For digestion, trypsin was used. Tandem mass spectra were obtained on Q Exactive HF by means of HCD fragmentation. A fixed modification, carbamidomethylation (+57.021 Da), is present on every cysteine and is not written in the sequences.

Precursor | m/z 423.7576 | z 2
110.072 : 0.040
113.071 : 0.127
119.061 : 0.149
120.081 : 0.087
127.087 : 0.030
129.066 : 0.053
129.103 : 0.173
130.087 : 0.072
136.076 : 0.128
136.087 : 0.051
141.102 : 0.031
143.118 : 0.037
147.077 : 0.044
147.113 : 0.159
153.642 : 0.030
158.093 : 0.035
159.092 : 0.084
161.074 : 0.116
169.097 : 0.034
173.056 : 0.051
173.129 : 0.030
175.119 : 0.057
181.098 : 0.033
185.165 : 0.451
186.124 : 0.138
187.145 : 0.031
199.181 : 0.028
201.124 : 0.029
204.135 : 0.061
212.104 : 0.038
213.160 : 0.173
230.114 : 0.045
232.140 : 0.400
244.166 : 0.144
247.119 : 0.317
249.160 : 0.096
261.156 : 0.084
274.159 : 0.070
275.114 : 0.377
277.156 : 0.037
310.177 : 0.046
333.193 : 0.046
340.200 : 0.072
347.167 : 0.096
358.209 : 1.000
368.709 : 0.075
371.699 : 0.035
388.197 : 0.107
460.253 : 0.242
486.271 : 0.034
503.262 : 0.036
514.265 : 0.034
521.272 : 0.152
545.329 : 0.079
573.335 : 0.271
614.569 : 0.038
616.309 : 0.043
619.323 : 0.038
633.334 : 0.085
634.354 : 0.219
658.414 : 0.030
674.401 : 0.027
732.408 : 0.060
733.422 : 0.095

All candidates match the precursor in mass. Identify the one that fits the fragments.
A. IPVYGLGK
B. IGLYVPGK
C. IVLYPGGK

C - IVLYPGGK.

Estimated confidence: 0.99
Ion assignments: 129.103: y1-H2O; 130.087: y1-NH3; 136.076: immonium Y; 147.113: y1; 185.165: a2; 186.124: y2-H2O; 204.135: y2; 212.104: internal-PGG; 213.160: b2; 261.156: y3; 340.200: y4-H2O; 358.209: y4; 521.272: y5; 634.354: y6; 733.422: y7